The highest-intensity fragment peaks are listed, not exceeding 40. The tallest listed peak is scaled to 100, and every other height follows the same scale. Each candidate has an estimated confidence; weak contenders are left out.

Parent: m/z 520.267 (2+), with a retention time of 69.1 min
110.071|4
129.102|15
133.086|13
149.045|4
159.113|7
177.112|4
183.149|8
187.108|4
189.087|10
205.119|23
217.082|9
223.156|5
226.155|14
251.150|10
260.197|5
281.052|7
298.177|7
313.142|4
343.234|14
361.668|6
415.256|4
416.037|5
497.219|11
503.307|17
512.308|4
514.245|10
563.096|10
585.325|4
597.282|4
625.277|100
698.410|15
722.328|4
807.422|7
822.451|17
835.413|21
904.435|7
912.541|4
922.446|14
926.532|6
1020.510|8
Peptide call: HLMDQPLSV (very strong, 99%)
Molecular formula: C45H74N12O14S
Calculated monoisotopic mass: 1038.5168 Da
Explained intensity: 53%
Backbone bonds with an ion: 6 of 8
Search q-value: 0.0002
Protein match: Laminin subunit gamma-2 (LAMC2, Q13753)
Residues the ladder does not order: H1-L2, M3-D4
Peak labels: imm H 110.07, y2-H2O 187.11, y2 205.12, a2 223.16, b2 251.15, internal PLS 298.18, b5^2+ 313.14, b6^2+ 361.67, y4 415.26, b4 497.22, a5 597.28, b5 625.28, b6 722.33, a7 807.42, b7 835.41, b8-H2O 904.44, b8 922.45
Probable second peptide in the scan: KEVDLIPKV (2+, m/z 520.82): y3 343.23, b5 585.33, b6 698.41, y8 912.54

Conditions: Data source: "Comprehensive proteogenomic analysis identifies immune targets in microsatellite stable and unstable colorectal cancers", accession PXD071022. The sample was taken from Homo sapiens. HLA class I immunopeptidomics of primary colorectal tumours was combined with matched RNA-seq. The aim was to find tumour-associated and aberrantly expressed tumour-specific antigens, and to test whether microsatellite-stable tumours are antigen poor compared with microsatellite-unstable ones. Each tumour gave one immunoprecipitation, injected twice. Sample conditions: material: primary tumor tissue (large intestine); clinical group: mucinous adenocarcinoma; extract: HLA class I peptides (W6/32 immunoprecipitation). Was there a digestion step? No, the peptides were measured without protease treatment. Acquisition was done on Orbitrap Ascend.